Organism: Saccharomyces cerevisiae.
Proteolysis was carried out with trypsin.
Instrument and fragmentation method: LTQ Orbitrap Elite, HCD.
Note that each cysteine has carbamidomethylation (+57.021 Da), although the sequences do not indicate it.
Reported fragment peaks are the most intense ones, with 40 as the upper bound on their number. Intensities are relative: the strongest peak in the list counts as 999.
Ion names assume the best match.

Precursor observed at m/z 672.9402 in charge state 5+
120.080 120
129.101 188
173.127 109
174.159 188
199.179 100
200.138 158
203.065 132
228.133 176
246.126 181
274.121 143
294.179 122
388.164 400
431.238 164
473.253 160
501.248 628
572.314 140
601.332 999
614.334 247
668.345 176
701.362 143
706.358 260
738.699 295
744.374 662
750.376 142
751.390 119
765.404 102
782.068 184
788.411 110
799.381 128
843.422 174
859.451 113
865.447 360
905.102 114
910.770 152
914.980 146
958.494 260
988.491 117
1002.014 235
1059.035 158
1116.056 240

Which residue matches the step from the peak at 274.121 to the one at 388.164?
Taking the difference yields 114.043, in agreement with asparagine (N), residue mass 114.043.

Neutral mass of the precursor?
In daltons, 3359.665, from (m/z − 1.00728) × 5.

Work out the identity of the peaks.
mz,ion
294.179,y2
431.238,y3
572.314,y9^2+
765.404,y12^2+
865.447,y14^2+
914.980,y15^2+
958.494,y16^2+
1002.014,y17^2+
668.345,y17^3+
1059.035,y18^2+
706.358,y18^3+
1116.056,y19^2+
744.374,y19^3+
782.068,y20^3+
274.121,b2
388.164,b3
501.248,b4
614.334,b5
701.362,b6
129.101,y1-H2O
246.126,a2
473.253,a4
200.138,internal LN-CO
203.065,internal SD
228.133,internal LN
120.080,immonium F

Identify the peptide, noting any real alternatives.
{"CLNLISDSNINNSSVAEKEEIRSQIDHFK": "very strong, 99%"}

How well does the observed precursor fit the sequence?
Taking 672.9356 as the calculated m/z, the error equals +6.8 ppm.

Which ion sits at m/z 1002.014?
m/z 1002.014 represents y17^2+, namely the last 17 residues (SSVAEKEEIRSQIDHFK), charge 2+.